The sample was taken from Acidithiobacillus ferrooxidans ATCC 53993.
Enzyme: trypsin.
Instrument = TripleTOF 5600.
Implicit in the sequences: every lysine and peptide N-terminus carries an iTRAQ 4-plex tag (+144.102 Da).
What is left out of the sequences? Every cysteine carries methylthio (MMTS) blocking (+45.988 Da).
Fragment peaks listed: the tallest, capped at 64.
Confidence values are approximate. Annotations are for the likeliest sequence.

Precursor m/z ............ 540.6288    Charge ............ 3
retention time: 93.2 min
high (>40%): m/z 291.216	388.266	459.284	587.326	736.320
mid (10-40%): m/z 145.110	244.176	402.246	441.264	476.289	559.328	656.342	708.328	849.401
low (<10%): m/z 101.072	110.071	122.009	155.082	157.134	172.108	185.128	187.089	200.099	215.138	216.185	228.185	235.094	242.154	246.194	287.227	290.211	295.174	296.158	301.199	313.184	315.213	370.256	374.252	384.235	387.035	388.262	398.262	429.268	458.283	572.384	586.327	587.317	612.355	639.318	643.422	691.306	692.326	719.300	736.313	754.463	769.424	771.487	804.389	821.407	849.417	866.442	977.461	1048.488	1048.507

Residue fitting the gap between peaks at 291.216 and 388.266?
The observed gap, 97.050, agrees with the residue mass of proline (P), 97.053.

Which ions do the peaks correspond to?
101.072: immonium Q, 145.110: whole tag, 157.134: AL-CO internal, 185.128: AL internal, 216.185: a1, 244.176: b1, 291.216: y1, 313.184: IQA internal, 315.213: b2, 370.256: y2-H2O, 374.252: a3, 384.235: b3-H2O, 388.266: y2, 402.246: b3, 441.264: b4-H2O, 559.328: a5, 572.384: y4, 587.326: b5, 643.422: y5, 708.328: a6, 719.300: b6-NH3, 736.320: b6, 754.463: y6-NH3, 771.487: y6, 821.407: a7, 849.401: b7, 977.461: b8, 1048.507: b9

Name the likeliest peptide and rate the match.
  VASGQCIQALAPK | 99%

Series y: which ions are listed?
y1, y2, y4, y5 and y6.